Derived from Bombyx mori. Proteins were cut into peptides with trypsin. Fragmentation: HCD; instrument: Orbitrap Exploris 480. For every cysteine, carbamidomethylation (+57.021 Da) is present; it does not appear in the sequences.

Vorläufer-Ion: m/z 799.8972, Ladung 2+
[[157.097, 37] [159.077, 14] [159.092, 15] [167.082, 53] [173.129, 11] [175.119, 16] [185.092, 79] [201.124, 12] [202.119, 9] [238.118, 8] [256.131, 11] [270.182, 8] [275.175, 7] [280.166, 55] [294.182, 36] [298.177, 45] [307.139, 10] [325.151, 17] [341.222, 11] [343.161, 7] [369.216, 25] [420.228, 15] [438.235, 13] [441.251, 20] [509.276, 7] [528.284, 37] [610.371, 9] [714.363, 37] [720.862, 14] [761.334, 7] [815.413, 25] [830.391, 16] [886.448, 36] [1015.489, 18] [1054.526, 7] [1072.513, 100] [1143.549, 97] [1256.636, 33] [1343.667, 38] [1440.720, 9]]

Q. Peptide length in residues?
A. Length: 15 residues.

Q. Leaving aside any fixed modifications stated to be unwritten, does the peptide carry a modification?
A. Modifications to report: none.

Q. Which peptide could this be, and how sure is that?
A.
1. SAPSLAGEATWSFFK | near certain

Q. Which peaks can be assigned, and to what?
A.
157.097 internal PS-CO
159.077 b2
159.092 imm. W
167.082 internal PS-H2O
173.129 internal SL-CO
185.092 internal PS
201.124 internal SL
238.118 b3-H2O
256.131 b3
280.166 internal PSL-H2O
294.182 y2
298.177 internal PSL
325.151 b4-H2O
343.161 b4
369.216 internal APSL
438.235 b5-H2O
441.251 y3
509.276 b6-H2O
528.284 y4
714.363 y5
720.862 y13^2
815.413 y6
886.448 y7
1015.489 y8
1072.513 y9
1143.549 y10
1256.636 y11
1343.667 y12
1440.720 y13

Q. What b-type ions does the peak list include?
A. b2, b3 and b4.

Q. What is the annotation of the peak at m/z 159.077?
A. The identity of the m/z 159.077 peak is b2: the first 2 residues (SA), charge 1+.

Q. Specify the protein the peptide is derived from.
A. Apolipophorins (A0A8R2AHC4), residues 2698 to 2712 (other genes whose proteins hold it: 2).

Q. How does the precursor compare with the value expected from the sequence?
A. From the calculated m/z, 799.8961, an error of +1.4 ppm follows.